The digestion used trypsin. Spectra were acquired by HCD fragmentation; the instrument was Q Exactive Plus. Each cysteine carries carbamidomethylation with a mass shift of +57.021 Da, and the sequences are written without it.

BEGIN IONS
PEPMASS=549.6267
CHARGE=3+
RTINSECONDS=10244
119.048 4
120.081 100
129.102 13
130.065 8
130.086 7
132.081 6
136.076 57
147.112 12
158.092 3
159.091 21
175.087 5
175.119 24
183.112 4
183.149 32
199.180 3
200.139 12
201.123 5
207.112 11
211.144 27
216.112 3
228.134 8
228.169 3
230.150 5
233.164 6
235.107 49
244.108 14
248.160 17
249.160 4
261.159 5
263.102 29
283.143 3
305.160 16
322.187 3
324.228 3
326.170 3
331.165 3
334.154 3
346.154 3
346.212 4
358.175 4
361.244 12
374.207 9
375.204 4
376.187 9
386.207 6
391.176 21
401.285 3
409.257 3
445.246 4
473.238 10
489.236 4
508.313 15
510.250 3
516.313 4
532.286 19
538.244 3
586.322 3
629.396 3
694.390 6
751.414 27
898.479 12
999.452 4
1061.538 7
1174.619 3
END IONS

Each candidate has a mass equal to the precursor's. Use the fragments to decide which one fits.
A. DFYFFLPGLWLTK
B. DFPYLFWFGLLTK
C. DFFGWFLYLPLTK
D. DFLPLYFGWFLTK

D - DFLPLYFGWFLTK. b and y ions matched in the spectrum: 4 for A, 4 for B, 4 for C and 13 for D.

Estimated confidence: 99%
Assignments: 120.081 [Imm-F], 129.102 [y1-H2O], 130.086 [y1-NH3], 136.076 [Imm-Y], 147.112 [y1], 159.091 [Imm-W], 183.149 [internal LP-CO], 211.144 [internal LP], 216.112 [internal GW-CO], 230.150 [y2-H2O], 233.164 [internal FL-CO], 235.107 [a2], 244.108 [internal GW], 248.160 [y2], 261.159 [internal FL], 263.102 [b2], 324.228 [internal LPL], 334.154 [internal WF], 358.175 [b3-H2O], 361.244 [y3], 374.207 [internal PLY], 376.187 [b3], 391.176 [internal FGW], 445.246 [a4], 473.238 [b4], 508.313 [y4], 538.244 [internal FGWF], 586.322 [b5], 694.390 [y5], 751.414 [y6], 898.479 [y7], 1061.538 [y8], 1174.619 [y9]